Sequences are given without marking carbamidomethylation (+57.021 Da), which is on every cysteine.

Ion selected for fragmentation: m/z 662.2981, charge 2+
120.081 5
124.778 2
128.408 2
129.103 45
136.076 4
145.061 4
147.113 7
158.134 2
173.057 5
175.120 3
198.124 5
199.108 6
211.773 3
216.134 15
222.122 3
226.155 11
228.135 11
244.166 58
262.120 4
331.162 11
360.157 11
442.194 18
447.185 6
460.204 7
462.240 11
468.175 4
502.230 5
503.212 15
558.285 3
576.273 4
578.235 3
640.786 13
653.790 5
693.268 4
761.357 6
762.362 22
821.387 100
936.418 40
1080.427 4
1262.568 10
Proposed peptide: (+43.01)-ESKDPFDSMPK [0.90]
PTMs: carbamylation on the N-terminus
Theoretical neutral mass: 1322.5813 Da
Precursor mass error: +0.3 ppm
Cleavages seen: 6 of 10
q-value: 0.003
Residues whose order the peaks leave open: S2-K3, P5-D7, S8-M9
Fragment matches: 821.387: y7, 244.166: y2, 129.103: y1-H2O, 936.418: y8, 216.134: int(SK), 503.212: b4, 462.240: y4, 331.162: int(SKD), 360.157: int(DPF), 226.155: y2-H2O, 460.204: y8-NH3++, 147.113: y1, 447.185: int(PFDS), 198.124: int(SK-H2O), 653.790: precursor-NH3++, 120.081: imm(F), 173.057: b1, 1080.427: b9, 576.273: y10++, 145.061: a1

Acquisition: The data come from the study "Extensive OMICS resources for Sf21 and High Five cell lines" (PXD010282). Organisms in this study: Spodoptera frugiperda and Trichoplusia ni. Cell pellets lysed by sonication in RapiGest, reduced/alkylated, TCA precipitated, LysC/trypsin digested, HLB desalted, offline high-pH RP fractionation into 10 pooled fractions; nanoLC-MS/MS DDA HCD on Orbitrap Fusion Lumos. The sample: strain: High Five; material: cells; extract: tryptic peptides, high pH reversed-phase prefractionated; method: MaxQuant Andromeda peak list, HCD FTMS. The digestion used trypsin. Fragment m/z values are singly charged equivalents where a charge could be assigned, and as recorded otherwise.